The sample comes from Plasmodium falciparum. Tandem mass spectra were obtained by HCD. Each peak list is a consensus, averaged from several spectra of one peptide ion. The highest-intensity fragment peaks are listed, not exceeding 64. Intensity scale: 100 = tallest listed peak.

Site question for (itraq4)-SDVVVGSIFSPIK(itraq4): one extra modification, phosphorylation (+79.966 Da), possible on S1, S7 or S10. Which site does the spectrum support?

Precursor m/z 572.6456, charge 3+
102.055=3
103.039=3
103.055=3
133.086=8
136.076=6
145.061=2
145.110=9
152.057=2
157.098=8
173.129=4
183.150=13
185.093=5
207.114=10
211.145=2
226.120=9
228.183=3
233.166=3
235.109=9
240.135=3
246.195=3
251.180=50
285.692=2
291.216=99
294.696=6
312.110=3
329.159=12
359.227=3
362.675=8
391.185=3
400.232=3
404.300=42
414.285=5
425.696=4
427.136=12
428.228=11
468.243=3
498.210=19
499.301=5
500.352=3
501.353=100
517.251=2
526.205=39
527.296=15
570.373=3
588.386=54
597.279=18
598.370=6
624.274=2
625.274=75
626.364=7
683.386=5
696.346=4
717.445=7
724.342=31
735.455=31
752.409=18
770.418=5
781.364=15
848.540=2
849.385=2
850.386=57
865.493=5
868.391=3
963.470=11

The site of modification is S1; the peptide is (itraq4)-S(ph)DVVVGSIFSPIK(itraq4). S1 accounts for b3 at 526.205, b4 at 625.274 and b5 at 724.342, which S7 cannot do. The ion evidence from b3 at 526.205, y4 at 588.386 and b4 at 625.274 matches a modified S1 and not a modification on S10.

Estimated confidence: high, 99%
Marked peaks: 145.061: int. GS, 145.110: tag ion, 157.098: int. VG, 183.150: int. PI-CO, 185.093: int. SP, 207.114: int. FS-CO, 211.145: int. PI, 235.109: int. FS, 251.180: y3 2+, 285.692: y4-H2O 2+, 291.216: y1, 294.696: y4 2+, 312.110: b1, 329.159: b2-H3PO4, 359.227: y5-H2O 2+, 404.300: y2, 427.136: b2, 428.228: b3-H3PO4, 498.210: a3, 501.353: y3, 526.205: b3, 527.296: b4-H3PO4, 570.373: y4-H2O, 588.386: y4, 597.279: a4, 625.274: b4, 626.364: b5-H3PO4, 683.386: b6-H3PO4, 696.346: a5, 717.445: y5-H2O, 724.342: b5, 735.455: y5, 770.418: b7-H3PO4, 781.364: b6, 848.540: y6, 850.386: b7-H2O, 868.391: b7, 963.470: b8-H2O